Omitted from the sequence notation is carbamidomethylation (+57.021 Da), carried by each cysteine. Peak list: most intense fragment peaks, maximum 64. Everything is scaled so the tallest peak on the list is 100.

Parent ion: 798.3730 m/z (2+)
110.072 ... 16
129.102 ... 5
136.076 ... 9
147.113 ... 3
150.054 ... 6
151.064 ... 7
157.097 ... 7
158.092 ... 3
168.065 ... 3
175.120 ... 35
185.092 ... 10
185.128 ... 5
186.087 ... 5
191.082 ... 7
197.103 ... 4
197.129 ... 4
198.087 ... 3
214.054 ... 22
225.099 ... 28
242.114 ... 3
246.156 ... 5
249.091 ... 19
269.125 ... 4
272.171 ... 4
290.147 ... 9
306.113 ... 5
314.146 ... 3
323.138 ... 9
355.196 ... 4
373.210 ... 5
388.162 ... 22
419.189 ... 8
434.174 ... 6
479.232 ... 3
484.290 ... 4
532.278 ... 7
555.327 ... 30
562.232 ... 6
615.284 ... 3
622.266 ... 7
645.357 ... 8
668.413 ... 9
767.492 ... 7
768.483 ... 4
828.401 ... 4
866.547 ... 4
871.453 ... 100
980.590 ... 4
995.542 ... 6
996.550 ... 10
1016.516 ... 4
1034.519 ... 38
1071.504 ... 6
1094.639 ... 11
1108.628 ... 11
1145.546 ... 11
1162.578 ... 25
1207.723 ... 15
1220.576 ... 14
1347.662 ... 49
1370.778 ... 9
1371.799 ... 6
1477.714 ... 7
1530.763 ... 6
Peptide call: TM[+15.9949]GQQYPELLEDR
Match probability: 99%
Modified residues: oxidation on M2 | Elemental formula: C67H106N18O25S | Calculated monoisotopic mass: 1594.7297 Da | Precursor mass error: +1.1 ppm | Share of listed intensity explained: 51% | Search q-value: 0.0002 | Protein match: Alanine--tRNA ligase (alaS2, A0ABY3ZA84) | Neutral mass: 1594.731 Da
Fragment ions:
110.072 ... 16 [?]
129.102 ... 5 [?]
136.076 ... 9 [Imm-Y]
147.113 ... 3 [?]
150.054 ... 6 [?]
151.064 ... 7 [?]
157.097 ... 7 [?]
158.092 ... 3 [y1-NH3]
168.065 ... 3 [?]
175.120 ... 35 [y1]
185.092 ... 10 [b2-CH4SO]
185.128 ... 5 [?]
186.087 ... 5 [internal-GQ]
191.082 ... 7 [?]
197.103 ... 4 [?]
197.129 ... 4 [?]
198.087 ... 3 [?]
214.054 ... 22 [?]
225.099 ... 28 [?]
242.114 ... 3 [b3-CH4SO]
246.156 ... 5 [?]
249.091 ... 19 [b2]
269.125 ... 4 [?]
272.171 ... 4 [?]
290.147 ... 9 [y2]
306.113 ... 5 [b3]
314.146 ... 3 [internal-GQQ]
323.138 ... 9 [?]
355.196 ... 4 [?]
373.210 ... 5 [?]
388.162 ... 22 [?]
419.189 ... 8 [y3]
434.174 ... 6 [b4]
479.232 ... 3 [?]
484.290 ... 4 [?]
532.278 ... 7 [y4]
555.327 ... 30 [?]
562.232 ... 6 [b5]
615.284 ... 3 [?]
622.266 ... 7 [?]
645.357 ... 8 [y5]
668.413 ... 9 [?]
767.492 ... 7 [?]
768.483 ... 4 [?]
828.401 ... 4 [?]
866.547 ... 4 [?]
871.453 ... 100 [y7]
980.590 ... 4 [?]
995.542 ... 6 [?]
996.550 ... 10 [?]
1016.516 ... 4 [y8-H2O]
1034.519 ... 38 [y8]
1071.504 ... 6 [?]
1094.639 ... 11 [?]
1108.628 ... 11 [?]
1145.546 ... 11 [y9-NH3]
1162.578 ... 25 [y9]
1207.723 ... 15 [?]
1220.576 ... 14 [?]
1347.662 ... 49 [y11]
1370.778 ... 9 [?]
1371.799 ... 6 [?]
1477.714 ... 7 [?]
1530.763 ... 6 [?]

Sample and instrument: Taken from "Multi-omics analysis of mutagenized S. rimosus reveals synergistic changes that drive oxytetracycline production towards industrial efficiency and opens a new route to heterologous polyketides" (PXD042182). Source species: Streptomyces rimosus subsp. rimosus. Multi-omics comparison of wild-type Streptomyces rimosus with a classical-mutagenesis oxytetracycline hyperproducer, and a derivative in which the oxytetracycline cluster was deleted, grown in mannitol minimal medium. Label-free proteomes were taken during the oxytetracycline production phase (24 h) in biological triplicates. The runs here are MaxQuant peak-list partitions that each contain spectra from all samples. Experimental condition: material: cells. Digestion was done with trypsin. MS used: Q Exactive HF. Fragments with a clear isotope pattern were recalculated as singly charged ions.